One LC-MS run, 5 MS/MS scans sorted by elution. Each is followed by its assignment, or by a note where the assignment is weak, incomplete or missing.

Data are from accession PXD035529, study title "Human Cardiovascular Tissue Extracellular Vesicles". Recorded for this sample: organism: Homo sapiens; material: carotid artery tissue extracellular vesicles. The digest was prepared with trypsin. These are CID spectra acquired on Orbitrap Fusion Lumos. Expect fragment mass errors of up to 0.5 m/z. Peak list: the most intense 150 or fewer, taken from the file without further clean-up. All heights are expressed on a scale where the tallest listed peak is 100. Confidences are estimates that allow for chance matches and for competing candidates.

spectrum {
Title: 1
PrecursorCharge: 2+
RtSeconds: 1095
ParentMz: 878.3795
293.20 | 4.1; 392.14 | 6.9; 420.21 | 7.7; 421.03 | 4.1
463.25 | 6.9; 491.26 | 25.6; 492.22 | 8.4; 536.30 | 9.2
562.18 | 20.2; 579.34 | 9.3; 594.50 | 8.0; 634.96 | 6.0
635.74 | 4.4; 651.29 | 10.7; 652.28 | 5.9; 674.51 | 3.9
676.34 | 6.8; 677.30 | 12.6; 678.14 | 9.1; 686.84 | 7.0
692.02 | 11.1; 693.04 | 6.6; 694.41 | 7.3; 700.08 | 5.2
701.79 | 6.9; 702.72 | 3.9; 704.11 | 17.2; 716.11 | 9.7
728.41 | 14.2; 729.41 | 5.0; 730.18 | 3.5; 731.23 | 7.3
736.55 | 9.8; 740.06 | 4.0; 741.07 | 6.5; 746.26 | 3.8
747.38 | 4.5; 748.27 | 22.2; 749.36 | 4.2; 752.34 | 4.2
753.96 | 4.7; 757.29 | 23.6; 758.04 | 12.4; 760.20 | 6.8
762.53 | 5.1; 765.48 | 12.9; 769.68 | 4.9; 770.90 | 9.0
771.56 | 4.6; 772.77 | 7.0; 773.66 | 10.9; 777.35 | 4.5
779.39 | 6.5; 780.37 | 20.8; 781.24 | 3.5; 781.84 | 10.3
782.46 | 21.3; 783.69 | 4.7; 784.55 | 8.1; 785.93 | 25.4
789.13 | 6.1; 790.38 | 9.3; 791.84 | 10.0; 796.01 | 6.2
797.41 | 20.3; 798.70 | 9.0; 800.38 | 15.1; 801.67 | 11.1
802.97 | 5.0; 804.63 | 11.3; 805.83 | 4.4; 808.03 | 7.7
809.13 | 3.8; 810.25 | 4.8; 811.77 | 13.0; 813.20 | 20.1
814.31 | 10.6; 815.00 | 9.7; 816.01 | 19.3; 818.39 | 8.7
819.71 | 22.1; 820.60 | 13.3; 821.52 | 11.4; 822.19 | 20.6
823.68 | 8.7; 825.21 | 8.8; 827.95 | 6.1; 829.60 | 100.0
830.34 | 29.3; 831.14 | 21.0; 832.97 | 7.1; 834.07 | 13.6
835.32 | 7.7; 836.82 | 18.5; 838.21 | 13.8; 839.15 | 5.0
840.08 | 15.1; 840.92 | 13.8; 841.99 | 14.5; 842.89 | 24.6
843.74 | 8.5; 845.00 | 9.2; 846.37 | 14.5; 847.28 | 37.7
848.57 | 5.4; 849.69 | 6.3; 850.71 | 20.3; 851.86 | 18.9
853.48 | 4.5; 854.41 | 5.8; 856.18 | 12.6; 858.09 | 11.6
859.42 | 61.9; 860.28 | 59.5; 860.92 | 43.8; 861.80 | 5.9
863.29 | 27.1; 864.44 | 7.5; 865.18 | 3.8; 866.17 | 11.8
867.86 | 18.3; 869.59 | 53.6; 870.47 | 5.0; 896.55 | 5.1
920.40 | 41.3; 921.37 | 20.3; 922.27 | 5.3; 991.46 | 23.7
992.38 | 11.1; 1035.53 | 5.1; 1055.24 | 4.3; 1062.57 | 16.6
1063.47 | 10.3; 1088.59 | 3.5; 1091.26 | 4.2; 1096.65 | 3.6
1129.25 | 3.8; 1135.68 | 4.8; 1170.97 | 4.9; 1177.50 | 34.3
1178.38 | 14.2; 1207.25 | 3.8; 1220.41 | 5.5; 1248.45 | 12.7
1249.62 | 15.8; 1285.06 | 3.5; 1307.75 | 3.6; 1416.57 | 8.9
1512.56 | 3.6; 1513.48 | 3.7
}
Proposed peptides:
1) QGGPPAADAAGPDDM(+31.99)EPK	0.90
Cleavages seen: 11 of 17; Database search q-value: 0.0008; Protein match: Sarcospan (SSPN, Q14714); Residues the ladder does not order: Q1-G2, G3-P4, P5-A6, P12-D13, M15-E16, P17-K18
Matched peaks: 420.21 b5-NH3 | 491.26 b6-NH3 | 492.22 b6-NH3 iso1 | 536.30 y4 | 562.18 b7-NH3 | 579.34 b7 | 651.29 y5 | 652.28 y5 iso1 | 676.34 b8-H2O | 677.30 b8-NH3 | 694.41 b8 | 747.38 b9-H2O | 765.48 b9 | 785.93 y16++ | 818.39 b10-H2O | 846.37 y7-NH3 | 863.29 y7 | 864.44 y7 iso1 | 869.59 p-H2O++ | 920.40 y8 | 921.37 y8 iso1 | 991.46 y9 | 992.38 y9 iso1 | 1062.57 y10 | 1063.47 y10 iso1 | 1088.59 b13-NH3 | 1177.50 y11 | 1178.38 y11 iso1 | 1220.41 b14 | 1248.45 y12 | 1416.57 y14 | 1512.56 b16

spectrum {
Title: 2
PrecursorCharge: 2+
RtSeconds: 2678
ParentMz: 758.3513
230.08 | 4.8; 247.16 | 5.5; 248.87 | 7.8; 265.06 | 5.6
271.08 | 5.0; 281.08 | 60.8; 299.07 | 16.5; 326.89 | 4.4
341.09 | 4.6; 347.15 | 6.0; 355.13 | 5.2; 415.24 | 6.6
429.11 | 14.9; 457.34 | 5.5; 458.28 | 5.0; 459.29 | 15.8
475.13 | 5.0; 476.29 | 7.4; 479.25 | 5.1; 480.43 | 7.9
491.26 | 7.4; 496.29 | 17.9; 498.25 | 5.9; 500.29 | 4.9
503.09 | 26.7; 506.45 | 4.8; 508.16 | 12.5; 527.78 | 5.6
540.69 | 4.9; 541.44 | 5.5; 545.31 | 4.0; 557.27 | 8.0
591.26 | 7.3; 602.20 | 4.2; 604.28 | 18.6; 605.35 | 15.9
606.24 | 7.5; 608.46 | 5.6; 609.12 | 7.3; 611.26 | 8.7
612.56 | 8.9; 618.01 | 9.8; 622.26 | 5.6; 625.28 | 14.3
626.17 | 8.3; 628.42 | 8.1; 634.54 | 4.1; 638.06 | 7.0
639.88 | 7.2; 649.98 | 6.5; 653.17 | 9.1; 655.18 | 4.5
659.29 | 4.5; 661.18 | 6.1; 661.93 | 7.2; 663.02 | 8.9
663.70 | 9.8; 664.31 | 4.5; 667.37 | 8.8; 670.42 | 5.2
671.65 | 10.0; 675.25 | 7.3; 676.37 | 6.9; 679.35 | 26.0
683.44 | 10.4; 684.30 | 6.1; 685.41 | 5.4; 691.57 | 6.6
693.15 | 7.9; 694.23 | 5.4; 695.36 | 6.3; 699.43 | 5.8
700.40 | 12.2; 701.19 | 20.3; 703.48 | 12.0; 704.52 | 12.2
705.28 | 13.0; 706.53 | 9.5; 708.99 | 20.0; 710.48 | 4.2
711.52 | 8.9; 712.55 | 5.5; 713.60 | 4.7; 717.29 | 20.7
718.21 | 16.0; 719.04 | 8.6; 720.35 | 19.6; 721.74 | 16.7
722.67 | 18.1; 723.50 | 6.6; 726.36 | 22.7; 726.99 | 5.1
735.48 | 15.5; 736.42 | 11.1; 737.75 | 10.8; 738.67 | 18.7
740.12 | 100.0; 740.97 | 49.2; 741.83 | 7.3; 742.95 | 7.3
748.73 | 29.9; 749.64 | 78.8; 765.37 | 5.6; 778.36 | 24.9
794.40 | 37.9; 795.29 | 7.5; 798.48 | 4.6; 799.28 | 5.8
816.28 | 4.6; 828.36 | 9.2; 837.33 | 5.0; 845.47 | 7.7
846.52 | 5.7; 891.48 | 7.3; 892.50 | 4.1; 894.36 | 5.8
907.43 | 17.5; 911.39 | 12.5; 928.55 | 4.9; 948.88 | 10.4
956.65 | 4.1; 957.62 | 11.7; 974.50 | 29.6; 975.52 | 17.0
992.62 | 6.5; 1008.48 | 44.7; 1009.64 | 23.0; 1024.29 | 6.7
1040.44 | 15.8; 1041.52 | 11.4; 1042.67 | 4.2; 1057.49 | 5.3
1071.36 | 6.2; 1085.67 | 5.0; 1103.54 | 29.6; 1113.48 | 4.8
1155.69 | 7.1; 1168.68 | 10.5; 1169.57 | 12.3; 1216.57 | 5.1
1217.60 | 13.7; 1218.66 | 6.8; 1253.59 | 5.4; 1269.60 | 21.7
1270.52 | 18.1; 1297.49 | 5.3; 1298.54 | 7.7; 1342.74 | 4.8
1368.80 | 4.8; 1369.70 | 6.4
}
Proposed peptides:
1) VM(+15.99)NFTIDGM(+31.99)GNLR	0.90
Cleavages seen: 8 of 12; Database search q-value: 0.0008; Protein match: Delta-sarcoglycan (SGCD, Q92629); Residues the ladder does not order: N3-F4, G10-R13
Matched peaks: 247.16 b2 | 459.29 y4 | 491.26 b4-NH3 | 508.16 b4 | 591.26 b5-H2O | 604.28 y5-H2O | 622.26 y5 | 679.35 y6 | 705.28 b6-NH3 | 708.99 y12++ | 749.64 p-H2O++ | 794.40 y7 | 795.29 y7 iso1 | 837.33 b7 | 894.36 b8 | 907.43 y8 | 1008.48 y9 | 1009.64 y9 iso1 | 1040.44 b9-NH3 | 1041.52 b9-NH3 iso1 | 1057.49 b9 | 1269.60 y11 | 1270.52 y11 iso1

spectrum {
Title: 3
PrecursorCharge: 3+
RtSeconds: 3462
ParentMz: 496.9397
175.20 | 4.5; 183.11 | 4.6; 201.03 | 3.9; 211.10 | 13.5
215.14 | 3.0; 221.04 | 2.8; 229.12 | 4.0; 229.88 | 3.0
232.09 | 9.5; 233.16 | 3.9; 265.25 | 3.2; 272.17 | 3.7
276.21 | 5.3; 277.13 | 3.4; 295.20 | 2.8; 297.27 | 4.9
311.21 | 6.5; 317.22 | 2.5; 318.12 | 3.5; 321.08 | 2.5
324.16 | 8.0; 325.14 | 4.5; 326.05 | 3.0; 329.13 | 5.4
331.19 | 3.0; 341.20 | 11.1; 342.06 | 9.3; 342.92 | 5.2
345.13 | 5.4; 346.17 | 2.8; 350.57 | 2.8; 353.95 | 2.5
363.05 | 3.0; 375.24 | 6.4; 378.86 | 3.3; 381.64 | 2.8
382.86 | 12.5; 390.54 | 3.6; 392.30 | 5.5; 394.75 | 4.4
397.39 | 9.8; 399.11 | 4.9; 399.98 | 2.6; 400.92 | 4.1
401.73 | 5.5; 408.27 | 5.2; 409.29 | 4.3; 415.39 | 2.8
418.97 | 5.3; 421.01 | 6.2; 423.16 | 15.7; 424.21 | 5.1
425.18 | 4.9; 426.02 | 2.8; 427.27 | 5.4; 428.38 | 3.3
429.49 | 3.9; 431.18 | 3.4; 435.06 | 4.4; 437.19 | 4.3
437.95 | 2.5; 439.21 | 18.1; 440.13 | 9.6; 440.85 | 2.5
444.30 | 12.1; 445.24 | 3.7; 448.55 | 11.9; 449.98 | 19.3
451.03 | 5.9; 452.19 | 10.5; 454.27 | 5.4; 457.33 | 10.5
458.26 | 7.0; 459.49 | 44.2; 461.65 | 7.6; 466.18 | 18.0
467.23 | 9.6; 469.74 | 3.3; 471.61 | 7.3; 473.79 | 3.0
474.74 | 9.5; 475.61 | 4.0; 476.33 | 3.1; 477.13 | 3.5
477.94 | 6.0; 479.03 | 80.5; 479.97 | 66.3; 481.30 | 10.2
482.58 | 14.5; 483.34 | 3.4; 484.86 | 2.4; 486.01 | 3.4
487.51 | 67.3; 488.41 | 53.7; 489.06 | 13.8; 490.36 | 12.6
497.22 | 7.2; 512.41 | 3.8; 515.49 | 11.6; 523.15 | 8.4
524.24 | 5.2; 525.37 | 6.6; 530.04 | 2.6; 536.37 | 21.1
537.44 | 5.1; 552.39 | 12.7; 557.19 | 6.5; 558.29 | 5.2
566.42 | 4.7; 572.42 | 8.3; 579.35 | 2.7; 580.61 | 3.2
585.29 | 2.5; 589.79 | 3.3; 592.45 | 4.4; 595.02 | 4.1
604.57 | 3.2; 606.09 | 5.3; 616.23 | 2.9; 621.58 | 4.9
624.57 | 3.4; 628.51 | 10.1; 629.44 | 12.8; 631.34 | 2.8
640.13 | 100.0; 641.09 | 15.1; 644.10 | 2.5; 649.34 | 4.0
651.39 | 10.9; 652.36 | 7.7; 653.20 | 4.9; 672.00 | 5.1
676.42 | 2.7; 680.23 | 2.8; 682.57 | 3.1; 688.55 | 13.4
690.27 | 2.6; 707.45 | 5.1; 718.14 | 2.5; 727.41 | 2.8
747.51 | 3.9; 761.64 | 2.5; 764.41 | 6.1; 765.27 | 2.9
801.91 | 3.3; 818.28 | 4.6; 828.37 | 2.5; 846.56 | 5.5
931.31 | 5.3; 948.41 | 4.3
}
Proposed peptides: unassigned

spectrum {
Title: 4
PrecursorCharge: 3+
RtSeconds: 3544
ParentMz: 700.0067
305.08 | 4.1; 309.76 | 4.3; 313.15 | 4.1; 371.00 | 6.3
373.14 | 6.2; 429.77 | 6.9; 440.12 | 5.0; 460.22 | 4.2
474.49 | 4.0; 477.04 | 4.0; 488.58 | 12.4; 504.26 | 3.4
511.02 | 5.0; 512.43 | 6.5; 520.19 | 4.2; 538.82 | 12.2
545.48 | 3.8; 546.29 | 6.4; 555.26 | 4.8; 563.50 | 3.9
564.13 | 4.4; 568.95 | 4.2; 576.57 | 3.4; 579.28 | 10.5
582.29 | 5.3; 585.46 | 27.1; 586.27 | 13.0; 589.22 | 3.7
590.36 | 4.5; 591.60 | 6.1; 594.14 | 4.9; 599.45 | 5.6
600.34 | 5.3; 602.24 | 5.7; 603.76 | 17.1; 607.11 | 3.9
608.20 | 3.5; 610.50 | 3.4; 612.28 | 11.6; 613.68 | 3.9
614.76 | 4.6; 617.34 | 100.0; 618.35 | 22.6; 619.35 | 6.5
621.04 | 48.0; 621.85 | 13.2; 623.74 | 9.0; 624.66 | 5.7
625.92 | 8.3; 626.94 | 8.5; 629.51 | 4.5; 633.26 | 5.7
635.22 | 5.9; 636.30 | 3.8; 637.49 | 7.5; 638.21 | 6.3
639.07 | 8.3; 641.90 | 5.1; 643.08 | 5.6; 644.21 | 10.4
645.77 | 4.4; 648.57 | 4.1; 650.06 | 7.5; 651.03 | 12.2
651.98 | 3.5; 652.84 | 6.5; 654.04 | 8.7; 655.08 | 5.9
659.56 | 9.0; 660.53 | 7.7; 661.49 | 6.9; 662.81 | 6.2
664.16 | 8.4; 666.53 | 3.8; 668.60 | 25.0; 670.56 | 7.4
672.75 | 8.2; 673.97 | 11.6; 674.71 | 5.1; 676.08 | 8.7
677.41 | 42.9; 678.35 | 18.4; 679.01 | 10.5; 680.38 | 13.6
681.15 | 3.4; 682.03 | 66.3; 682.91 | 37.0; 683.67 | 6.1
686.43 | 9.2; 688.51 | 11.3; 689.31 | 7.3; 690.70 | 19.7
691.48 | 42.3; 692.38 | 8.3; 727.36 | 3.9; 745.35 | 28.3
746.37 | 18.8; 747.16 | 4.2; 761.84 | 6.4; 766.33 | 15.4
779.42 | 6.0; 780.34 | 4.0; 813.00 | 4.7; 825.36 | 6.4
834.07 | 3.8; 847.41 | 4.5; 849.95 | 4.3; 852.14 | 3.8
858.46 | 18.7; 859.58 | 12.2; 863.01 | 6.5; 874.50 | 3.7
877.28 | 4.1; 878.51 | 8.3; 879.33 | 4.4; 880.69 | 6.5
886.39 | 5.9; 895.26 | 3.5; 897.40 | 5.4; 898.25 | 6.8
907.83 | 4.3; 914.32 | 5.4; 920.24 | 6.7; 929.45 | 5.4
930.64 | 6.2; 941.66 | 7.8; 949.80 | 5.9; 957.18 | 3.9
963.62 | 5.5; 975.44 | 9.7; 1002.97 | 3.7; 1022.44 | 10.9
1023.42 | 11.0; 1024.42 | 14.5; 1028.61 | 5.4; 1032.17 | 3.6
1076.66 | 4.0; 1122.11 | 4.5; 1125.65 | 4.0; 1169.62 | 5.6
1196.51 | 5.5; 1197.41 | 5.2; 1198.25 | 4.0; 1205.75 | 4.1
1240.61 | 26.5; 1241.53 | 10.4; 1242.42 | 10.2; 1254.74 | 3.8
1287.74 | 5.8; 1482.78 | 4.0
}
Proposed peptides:
1) VTTM(+31.99)DAELEFAIQPNTTGK	0.85
Cleavages seen: 8 of 18; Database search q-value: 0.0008; Residues the ladder does not order: V1-L8, N15-T16, T17-K19
Matched peaks: 305.08 y3 | 520.19 y5 | 538.82 y10++ | 585.46 b10++ | 603.76 y11++ | 617.34 y6 | 618.35 y6 iso1 | 621.04 b11++ | 633.26 b6-H2O | 651.03 y12-H2O++ | 677.41 b12++ | 727.36 y7-H2O | 745.35 y7 | 858.46 y8 | 859.58 y8 iso1 | 929.45 y9 | 1022.44 b9 | 1076.66 y10 | 1240.61 b11 | 1241.53 b11 iso1

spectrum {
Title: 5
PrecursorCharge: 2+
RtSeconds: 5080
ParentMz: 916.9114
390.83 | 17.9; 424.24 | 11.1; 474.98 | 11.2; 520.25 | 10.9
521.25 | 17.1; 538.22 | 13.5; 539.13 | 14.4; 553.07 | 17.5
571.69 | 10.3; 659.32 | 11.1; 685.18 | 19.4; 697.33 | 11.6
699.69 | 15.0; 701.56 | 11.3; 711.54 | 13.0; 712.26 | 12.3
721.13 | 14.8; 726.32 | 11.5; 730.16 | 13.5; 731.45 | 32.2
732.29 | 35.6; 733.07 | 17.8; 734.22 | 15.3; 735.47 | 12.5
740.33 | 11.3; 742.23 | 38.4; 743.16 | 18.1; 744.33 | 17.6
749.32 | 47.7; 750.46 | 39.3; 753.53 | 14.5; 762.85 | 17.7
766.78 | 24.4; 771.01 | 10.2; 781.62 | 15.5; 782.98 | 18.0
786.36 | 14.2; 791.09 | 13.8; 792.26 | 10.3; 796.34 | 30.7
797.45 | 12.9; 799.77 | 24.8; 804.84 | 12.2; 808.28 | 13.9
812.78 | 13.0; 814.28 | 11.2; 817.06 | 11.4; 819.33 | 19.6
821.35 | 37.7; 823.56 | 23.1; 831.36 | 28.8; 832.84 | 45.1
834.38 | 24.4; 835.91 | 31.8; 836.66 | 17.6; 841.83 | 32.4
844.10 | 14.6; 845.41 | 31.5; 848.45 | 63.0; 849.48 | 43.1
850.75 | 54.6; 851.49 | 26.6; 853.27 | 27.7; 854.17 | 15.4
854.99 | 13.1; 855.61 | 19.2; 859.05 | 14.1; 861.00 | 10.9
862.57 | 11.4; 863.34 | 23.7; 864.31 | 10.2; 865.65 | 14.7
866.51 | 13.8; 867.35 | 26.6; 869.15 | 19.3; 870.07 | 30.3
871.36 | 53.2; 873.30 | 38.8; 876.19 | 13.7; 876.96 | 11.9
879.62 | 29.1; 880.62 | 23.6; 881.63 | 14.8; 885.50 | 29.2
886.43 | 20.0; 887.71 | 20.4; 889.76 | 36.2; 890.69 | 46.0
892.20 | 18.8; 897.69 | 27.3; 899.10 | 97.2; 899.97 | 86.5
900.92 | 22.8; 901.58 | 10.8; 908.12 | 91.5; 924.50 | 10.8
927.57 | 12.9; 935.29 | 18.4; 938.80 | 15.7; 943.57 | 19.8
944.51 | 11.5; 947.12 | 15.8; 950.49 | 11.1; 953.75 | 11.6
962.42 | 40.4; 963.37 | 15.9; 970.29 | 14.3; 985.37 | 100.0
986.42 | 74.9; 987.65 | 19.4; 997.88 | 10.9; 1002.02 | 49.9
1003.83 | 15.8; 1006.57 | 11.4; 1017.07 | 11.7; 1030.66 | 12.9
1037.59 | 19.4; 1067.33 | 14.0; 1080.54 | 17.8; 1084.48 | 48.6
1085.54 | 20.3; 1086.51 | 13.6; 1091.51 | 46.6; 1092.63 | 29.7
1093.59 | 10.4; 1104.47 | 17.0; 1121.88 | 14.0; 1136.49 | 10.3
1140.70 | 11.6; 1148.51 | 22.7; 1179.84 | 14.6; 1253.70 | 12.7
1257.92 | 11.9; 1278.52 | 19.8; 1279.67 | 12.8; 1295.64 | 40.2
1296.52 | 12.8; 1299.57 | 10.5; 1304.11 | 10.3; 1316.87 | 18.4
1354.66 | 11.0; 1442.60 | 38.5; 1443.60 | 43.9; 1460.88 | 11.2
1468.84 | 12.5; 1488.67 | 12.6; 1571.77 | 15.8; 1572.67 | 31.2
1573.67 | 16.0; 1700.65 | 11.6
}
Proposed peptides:
1) YFPAGNVVNEGFFEEN	0.99
Cleavages seen: 9 of 15; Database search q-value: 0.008; Protein match: Golgi-associated plant pathogenesis-related protein 1 (GLIPR2, Q9H4G4); Residues the ladder does not order: Y1-A4, G5-V7, E15-N16
Matched peaks: 538.22 y4 | 685.18 y5 | 732.29 b7-NH3 | 742.23 y6 | 743.16 y6 iso1 | 749.32 b7 | 831.36 b8-NH3 | 848.45 b8 | 849.48 b8 iso1 | 871.36 y7 | 908.12 p-H2O++ | 962.42 b9 | 963.37 b9 iso1 | 985.37 y8 | 986.42 y8 iso1 | 1084.48 y9 | 1085.54 y9 iso1 | 1091.51 b10 | 1092.63 b10 iso1 | 1148.51 b11 | 1295.64 b12 | 1296.52 b12 iso1 | 1354.66 y12 | 1442.60 b13 | 1571.77 b14